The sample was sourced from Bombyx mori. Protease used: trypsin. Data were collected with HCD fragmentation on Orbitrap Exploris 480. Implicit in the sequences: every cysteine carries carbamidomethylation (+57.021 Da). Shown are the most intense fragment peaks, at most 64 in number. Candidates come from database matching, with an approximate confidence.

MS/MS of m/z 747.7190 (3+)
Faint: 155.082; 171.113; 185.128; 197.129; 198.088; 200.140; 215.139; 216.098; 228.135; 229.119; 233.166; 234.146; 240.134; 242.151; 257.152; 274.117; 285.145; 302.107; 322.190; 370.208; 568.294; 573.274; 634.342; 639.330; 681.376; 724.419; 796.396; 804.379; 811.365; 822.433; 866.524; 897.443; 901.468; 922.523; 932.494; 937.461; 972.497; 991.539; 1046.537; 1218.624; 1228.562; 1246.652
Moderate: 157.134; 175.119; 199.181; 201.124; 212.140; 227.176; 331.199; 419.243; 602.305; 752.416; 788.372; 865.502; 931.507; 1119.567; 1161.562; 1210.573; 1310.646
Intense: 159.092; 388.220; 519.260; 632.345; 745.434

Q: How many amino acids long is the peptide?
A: Its length is 21 residues.

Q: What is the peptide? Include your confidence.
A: {"ALLM(ox)HGLLGSADDWLLMGPSK": 0.85, "ALLMH(ox)GLLGSADDWLLMGPSK": 0.10}

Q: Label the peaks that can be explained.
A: 155.082 int GP | 157.134 a2+ | 159.092 Imm-W | 171.113 int GL | 185.128 b2+ | 198.088 int GSA-H2O | 199.181 int LL-CO | 216.098 int GSA | 227.176 int LL | 234.146 y2+ | 331.199 y3+ | 370.208 y4-H2O+ | 388.220 y4+ | 519.260 y5+ | 632.345 y6+ | 639.330 b6+ | 724.419 a7+ | 745.434 y7+ | 752.416 b7+ | 796.396 b15-H2O++ | 865.502 b8+ | 922.523 b9+ | 931.507 y8+ | 991.539 b10-H2O+ | 1046.537 y9+ | 1161.562 y10+ | 1246.652 b13-CH4SO+ | 1310.646 b13+

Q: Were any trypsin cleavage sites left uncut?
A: It has none.

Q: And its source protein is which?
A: Egg-specific protein (693022, Q17219), residues 236 to 256.